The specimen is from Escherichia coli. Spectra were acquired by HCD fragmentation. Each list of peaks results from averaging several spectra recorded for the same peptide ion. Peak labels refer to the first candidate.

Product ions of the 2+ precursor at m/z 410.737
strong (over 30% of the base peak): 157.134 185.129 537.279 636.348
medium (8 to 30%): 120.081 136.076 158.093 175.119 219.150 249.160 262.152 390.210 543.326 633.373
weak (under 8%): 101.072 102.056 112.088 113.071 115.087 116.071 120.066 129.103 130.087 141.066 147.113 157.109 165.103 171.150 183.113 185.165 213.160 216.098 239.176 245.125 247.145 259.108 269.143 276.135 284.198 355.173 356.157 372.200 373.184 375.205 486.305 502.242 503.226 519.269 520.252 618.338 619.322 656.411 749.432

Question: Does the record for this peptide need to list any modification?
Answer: Nope.

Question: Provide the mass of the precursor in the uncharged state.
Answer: Applying (m/z − 1.00728) × 2 yields 819.459 Da.

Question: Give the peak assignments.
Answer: y1 +R at 175.119, y2 +S at 262.152, y3 +Q at 390.210, y4 +F at 537.279, y4^2+ at 269.143, y5 +V at 636.348, y6 +L at 749.432, b2 +AL at 185.129, b3 +V at 284.198, y1-18 at 157.109, y1-17 at 158.093, y2-17 at 245.125, y3-18 at 372.200, y3-17 at 373.184, y4-18 at 519.269, y4-17 at 520.252, y5-18 at 618.338, y5-17 at 619.322, a2 at 157.134, int. LV-28 at 185.165, int. LV at 213.160, int. QS at 216.098, int. VF-28 at 219.150, int. VF at 247.145, int. FQ at 276.135, int. VFQ at 375.205, Q immonium at 101.072, R-17 immonium at 112.088, F immonium at 120.081

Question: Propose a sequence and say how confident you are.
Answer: ALVFQSR
ID confidence: 99%
Other candidates: none

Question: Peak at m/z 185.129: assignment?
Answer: The peak at m/z 185.129 is the ion b2, which here means the first 2 residues (AL), charge 1+.

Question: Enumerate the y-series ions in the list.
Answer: y1, y2, y3, y4, y5 and y6.

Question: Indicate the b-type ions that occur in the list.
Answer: b2 and b3.